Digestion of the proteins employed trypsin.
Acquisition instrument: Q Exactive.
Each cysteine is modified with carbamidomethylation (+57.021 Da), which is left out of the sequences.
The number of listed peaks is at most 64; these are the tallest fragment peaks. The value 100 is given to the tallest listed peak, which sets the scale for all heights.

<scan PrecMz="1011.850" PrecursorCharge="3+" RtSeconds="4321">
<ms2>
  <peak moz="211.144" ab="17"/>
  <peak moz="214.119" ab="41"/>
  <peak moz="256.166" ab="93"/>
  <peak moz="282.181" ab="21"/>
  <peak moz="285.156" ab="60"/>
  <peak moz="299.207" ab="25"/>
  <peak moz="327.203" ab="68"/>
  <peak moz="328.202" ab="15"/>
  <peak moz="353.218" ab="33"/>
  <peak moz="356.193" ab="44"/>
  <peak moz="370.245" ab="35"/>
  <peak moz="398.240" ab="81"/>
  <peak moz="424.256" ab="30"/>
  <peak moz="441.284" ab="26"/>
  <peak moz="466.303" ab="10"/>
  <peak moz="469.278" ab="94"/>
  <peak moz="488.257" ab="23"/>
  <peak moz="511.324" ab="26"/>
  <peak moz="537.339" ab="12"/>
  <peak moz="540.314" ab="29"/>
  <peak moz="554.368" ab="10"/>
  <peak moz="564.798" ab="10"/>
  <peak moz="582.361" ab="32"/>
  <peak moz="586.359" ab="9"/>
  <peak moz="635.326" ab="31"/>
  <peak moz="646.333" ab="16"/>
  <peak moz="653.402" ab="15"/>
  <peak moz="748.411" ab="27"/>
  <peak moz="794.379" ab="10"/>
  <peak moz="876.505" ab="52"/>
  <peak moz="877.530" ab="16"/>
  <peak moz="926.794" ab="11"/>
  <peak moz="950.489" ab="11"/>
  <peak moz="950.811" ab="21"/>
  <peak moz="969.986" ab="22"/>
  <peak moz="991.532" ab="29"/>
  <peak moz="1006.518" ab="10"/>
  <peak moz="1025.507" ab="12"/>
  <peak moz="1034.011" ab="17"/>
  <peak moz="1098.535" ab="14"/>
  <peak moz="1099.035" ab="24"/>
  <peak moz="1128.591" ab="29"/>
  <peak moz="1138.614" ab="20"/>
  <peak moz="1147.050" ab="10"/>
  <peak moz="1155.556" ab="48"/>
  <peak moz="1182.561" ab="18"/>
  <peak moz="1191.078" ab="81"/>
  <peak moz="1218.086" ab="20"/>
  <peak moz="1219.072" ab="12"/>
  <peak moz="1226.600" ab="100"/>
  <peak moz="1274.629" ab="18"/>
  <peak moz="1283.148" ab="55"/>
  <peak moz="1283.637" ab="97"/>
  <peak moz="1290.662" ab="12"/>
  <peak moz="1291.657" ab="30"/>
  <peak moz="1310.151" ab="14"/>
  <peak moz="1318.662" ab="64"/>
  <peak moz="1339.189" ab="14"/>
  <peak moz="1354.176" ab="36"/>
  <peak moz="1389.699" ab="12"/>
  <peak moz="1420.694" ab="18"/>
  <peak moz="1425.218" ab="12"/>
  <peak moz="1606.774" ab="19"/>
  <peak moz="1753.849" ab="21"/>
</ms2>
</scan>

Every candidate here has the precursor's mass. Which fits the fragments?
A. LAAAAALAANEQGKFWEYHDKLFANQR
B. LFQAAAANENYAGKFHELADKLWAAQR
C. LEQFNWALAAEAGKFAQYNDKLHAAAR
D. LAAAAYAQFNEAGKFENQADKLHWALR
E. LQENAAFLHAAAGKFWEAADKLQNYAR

LAAAAALAANEQGKFWEYHDKLFANQR, listed as A. In terms of matched b and y ions, the counts are 29 for A, 0 for B, 0 for C, 7 for D and 1 for E.

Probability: 99%
Identified fragments:
214.119  internal-AAA
256.166  b3
285.156  internal-AAAA
299.207  a4
327.203  b4
370.245  a5
398.240  b5
441.284  a6
469.278  b6
488.257  y4
554.368  a7
564.798  y9++
582.361  b7
635.326  y5
646.333  y10++
653.402  b8
748.411  y6
876.505  y7
926.794  y24+++
950.489  b11-NH3
969.986  y15++
991.532  y8
1025.507  y16-NH3++
1034.011  y16++
1098.535  y17++
1099.035  y17++ iso1
1128.591  y9
1147.050  y18-NH3++
1155.556  y18++
1182.561  y19-NH3++
1191.078  y19++
1218.086  y20-NH3++
1226.600  y20++
1274.629  y10-NH3
1283.148  y21++
1291.657  y10
1310.151  y22-NH3++
1318.662  y22++
1354.176  y23++
1389.699  y24++
1420.694  y11
1425.218  y25++
1606.774  y12
1753.849  y13